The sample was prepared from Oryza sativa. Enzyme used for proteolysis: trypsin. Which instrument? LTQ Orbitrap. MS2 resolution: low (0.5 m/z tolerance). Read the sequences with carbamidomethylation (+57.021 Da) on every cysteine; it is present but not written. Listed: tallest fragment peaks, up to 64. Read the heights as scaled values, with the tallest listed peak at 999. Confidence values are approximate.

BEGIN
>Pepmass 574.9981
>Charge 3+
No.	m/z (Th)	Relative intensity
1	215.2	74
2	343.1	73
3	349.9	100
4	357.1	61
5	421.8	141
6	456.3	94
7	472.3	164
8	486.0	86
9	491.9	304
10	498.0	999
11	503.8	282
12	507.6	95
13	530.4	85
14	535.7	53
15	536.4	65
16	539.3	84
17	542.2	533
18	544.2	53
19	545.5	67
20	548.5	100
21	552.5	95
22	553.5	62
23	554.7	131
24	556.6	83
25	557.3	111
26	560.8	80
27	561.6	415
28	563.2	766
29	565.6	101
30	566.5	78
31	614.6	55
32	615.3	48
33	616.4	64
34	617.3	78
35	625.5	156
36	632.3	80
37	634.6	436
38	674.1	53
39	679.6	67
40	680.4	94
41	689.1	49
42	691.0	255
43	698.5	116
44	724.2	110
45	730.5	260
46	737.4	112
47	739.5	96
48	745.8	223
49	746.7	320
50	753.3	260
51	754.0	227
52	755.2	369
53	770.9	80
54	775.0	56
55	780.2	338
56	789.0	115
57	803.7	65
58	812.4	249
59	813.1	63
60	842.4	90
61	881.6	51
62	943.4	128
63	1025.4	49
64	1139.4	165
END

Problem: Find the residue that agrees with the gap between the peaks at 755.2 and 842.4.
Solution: Here the gap is 87.2, a match for serine (S) with its residue mass of 87.0.

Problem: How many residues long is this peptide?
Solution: Residues: 16.

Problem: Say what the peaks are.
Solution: 215.2 [b2] | 343.1 [b3] | 349.9 [y6(2+)] | 421.8 [y8(2+)] | 456.3 [b4] | 472.3 [y9(2+)] | 503.8 [y14(3+)] | 542.2 [y15(3+)] | 544.2 [y5-NH3] | 632.3 [b12(2+)] | 634.6 [y12(2+)] | 689.1 [b13(2+)] | 691.0 [y13(2+)] | 698.5 [y6] | 730.5 [b14-H2O(2+)] | 737.4 [y7-H2O] | 739.5 [b14(2+)] | 745.8 [y14-H2O(2+)] | 755.2 [y7] | 780.2 [b7 or b15-H2O(2+)] | 789.0 [b15(2+)] | 812.4 [y15(2+)] | 842.4 [y8] | 881.6 [b8] | 943.4 [y9] | 1025.4 [b10] | 1139.4 [y11]

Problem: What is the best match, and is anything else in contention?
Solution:
  VDQLKPVTSGHTLTVK: 99%